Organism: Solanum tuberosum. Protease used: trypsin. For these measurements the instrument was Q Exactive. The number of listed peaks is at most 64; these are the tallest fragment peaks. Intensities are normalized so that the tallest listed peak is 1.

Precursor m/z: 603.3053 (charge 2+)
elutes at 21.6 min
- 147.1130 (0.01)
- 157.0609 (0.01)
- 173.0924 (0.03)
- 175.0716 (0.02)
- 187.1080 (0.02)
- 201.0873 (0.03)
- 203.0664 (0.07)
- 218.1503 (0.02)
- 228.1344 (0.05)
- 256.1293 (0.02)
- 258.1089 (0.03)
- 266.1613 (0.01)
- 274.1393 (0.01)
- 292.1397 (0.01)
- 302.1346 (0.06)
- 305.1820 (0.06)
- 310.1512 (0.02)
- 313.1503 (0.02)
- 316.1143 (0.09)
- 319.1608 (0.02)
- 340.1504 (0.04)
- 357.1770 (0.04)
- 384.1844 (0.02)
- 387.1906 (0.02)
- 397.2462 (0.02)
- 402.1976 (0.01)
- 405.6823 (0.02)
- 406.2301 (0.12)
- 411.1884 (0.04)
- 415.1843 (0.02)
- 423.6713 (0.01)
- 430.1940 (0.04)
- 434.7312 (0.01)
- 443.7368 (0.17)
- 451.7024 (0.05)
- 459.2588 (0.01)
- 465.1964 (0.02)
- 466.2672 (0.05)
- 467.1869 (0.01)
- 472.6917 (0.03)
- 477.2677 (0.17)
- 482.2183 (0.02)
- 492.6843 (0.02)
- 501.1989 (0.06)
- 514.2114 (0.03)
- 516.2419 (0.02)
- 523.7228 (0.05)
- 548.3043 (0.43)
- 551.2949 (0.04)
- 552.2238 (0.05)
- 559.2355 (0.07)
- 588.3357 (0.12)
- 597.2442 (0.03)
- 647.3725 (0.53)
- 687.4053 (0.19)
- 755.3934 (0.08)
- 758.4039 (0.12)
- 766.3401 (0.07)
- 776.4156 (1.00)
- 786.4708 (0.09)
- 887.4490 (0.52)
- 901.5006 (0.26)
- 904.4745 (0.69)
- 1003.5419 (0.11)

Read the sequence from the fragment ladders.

The 2+ precursor at m/z 603.3053 corresponds to a neutral mass of 1204.596 Da.

Reading from the C-terminal end, the y series starts at water plus a proton (19.018):
y1 147.1130: +128.0952 = K
y2 218.1503: +71.0373 = A
y3 305.1820: +87.0317 = S
y4 406.2301: +101.0481 = T
y5 477.2677: +71.0376 = A
y6 548.3043: +71.0366 = A
y7 647.3725: +99.0682 = V
y8 776.4156: +129.0431 = E
y9 904.4745: +128.0589 = Q
y10 1003.5419: +99.0674 = V
Last y -> MH+ (whole peptide): 202.06 = a gap, perhaps A + M, or D + S

The b series is read from the N-terminus and starts from a proton (1.007):
b2 203.0664: +202.0591 = a gap, perhaps A + M, or D + S
b3 302.1346: +99.0682 = V
b4 430.1940: +128.0594 = Q
b5 559.2355: +129.0415 = E

Sequence with mass gaps: [202.0591 Da]VQEVAATSAK.

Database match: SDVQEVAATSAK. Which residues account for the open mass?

SD weighs 202.059, for the gap of 202.0591.
Total: 1204.594 Da calculated, 1204.596 Da from the precursor.

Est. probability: 99%
Matched peaks: 147.1130 y1 +K, 218.1503 y2 +A, 305.1820 y3 +S, 406.2301 y4 +T, 477.2677 y5 +A, 548.3043 y6 +A, 647.3725 y7 +V, 776.4156 y8 +E, 904.4745 y9 +Q, 1003.5419 y10 +V, 203.0664 b2 +SD, 302.1346 b3 +V, 430.1940 b4 +Q, 559.2355 b5 +E, 459.2588 y5-18, 758.4039 y8-18, 887.4490 y9-17, 443.7368 y9-18(2+), 175.0716 a2, 274.1393 a3, 402.1976 a4, 173.0924 internal-AT, 228.1344 internal-VQ, 258.1089 internal-QE, 357.1770 internal-VQE